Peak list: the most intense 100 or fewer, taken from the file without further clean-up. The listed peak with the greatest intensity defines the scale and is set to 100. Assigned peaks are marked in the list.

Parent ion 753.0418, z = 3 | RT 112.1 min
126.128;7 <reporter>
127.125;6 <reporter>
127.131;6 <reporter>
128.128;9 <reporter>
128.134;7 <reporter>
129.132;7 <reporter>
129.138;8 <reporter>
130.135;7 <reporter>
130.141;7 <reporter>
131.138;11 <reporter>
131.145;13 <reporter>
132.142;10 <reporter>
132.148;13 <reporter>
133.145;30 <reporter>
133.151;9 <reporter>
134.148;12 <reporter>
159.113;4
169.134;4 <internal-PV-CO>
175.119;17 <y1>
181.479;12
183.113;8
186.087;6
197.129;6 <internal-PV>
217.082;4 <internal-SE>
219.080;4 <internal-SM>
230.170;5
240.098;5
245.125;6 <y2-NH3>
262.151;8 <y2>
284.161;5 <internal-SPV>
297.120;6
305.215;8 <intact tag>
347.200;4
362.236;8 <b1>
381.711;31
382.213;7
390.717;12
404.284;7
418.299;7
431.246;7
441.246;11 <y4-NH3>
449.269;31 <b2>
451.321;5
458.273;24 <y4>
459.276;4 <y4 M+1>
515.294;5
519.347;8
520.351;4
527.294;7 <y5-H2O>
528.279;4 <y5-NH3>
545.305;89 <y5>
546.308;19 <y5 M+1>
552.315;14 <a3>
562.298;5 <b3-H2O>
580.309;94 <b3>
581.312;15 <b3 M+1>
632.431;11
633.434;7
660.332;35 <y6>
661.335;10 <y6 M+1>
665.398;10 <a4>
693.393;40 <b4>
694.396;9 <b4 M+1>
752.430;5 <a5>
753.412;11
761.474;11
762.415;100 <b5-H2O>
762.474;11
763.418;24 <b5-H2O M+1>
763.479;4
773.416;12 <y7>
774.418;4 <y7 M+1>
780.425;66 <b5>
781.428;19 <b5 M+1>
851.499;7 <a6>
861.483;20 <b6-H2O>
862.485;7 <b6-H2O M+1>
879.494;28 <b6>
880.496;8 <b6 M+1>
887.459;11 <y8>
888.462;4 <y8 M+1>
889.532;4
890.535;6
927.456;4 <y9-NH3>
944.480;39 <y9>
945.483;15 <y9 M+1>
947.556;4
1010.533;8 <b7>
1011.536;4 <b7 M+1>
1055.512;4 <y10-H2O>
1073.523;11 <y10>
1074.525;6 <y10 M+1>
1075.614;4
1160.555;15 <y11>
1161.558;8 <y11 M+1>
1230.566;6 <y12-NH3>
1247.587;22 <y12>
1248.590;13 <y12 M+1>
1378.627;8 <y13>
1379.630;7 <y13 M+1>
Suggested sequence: (+304.21)-GSMISVMSSEGNIDSPVSR
Chance of being right: 99%
Other contenders: n/a
Mods: a TMTpro tag on the N-terminus; Elemental formula: C86[13C]7H158N24[15N]2O34S2; Share of listed intensity explained: 84%; Bonds covered: 17 of 18; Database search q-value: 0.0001; From protein: Neurofibromin (Nf1, Q04690)

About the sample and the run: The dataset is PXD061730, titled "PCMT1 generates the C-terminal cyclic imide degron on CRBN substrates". Species listed for the study: Homo sapiens and Mus musculus. Proteolysis: trypsin. The fragmentation method was HCD, and the measurements were made on Orbitrap Eclipse.